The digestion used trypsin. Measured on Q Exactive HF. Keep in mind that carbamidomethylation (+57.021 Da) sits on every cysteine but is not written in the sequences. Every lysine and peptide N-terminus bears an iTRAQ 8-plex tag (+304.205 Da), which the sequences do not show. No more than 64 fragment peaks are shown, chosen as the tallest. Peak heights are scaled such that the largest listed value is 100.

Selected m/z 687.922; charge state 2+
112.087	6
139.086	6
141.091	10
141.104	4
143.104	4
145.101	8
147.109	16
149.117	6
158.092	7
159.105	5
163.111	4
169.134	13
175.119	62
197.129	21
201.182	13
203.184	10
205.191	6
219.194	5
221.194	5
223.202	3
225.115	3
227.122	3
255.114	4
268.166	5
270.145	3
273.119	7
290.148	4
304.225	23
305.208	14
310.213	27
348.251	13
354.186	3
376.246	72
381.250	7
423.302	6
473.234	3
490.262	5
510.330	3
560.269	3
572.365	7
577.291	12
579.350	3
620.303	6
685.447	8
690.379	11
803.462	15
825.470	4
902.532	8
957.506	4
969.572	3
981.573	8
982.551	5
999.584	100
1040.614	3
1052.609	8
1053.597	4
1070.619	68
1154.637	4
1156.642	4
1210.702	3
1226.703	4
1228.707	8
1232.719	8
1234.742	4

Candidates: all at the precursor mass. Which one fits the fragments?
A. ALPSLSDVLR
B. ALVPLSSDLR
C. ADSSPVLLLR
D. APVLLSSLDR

Candidate D: APVLLSSLDR. Matched b and y ions by option: 3 for A, 7 for B, 3 for C and 11 for D.

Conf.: 0.90
Assignments:
m/z 112.087: imm. R-NH3
m/z 158.092: y1-NH3
m/z 169.134: int(PV-CO)
m/z 175.119: y1
m/z 197.129: int(PV)
m/z 273.119: y2-NH3
m/z 290.148: y2
m/z 310.213: int(PVL)
m/z 348.251: a1
m/z 376.246: b1
m/z 473.234: y4-NH3
m/z 490.262: y4
m/z 510.330: int(PVLLS)
m/z 560.269: y5-NH3
m/z 572.365: b3
m/z 577.291: y5
m/z 685.447: b4
m/z 690.379: y6
m/z 803.462: y7
m/z 902.532: y8
m/z 981.573: y9-H2O
m/z 982.551: y9-NH3
m/z 999.584: y9